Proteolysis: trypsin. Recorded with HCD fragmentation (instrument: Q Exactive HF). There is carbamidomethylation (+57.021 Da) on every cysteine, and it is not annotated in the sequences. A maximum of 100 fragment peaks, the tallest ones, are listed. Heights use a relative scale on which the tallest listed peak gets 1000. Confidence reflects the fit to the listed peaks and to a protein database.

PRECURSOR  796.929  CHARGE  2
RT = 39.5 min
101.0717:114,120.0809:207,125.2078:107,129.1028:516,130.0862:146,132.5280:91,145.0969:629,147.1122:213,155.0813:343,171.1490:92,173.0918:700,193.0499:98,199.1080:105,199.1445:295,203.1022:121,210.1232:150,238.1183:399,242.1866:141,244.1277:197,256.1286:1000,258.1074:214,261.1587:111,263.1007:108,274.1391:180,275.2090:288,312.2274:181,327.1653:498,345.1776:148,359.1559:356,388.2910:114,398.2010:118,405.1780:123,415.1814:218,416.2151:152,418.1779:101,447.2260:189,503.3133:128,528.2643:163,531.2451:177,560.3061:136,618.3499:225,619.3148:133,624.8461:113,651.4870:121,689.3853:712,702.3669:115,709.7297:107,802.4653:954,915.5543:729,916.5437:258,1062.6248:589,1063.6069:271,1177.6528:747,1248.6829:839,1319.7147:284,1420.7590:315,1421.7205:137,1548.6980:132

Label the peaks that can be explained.
m/z 147.1122: y1 +K
m/z 275.2090: y2 +K
m/z 388.2910: y3 +L
m/z 503.3133: y4 +D
m/z 618.3499: y5 +D
m/z 689.3853: y6 +A
m/z 802.4653: y7 +I
m/z 915.5543: y8 +I
m/z 1062.6248: y9 +F
m/z 1177.6528: y10 +D
m/z 1248.6829: y11 +A
m/z 624.8461: y11++
m/z 1319.7147: y12 +A
m/z 1420.7590: y13 +T
m/z 173.0918: b2 +AT
m/z 274.1391: b3 +T
m/z 345.1776: b4 +A
m/z 416.2151: b5 +A
m/z 531.2451: b6 +D
m/z 129.1028: y1-H2O
m/z 130.0862: y1-NH3
m/z 702.3669: y13-NH3++
m/z 155.0813: b2-H2O
m/z 256.1286: b3-H2O
m/z 327.1653: b4-H2O
m/z 398.2010: b5-H2O
m/z 145.0969: a2
m/z 203.1022: TT internal
m/z 242.1866: LK internal
m/z 244.1277: TAA internal
m/z 258.1074: AAD internal
m/z 261.1587: FI internal
m/z 263.1007: DF internal
m/z 359.1559: TAAD internal
m/z 405.1780: AADF internal
m/z 415.1814: IADD internal
m/z 447.2260: ADFI internal
m/z 120.0809: immonium F

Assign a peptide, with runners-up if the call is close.
ATTAADFIIADDLKK
Reliability: confident

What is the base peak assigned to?
The ion b3-H2O gives the peak at m/z 256.1286; it corresponds to the first 3 residues (ATT), charge 1+ after loss of water.

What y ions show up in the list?
y1, y2, y3, y4, y5, y6, y7, y8, y9, y10, y11, y12 and y13.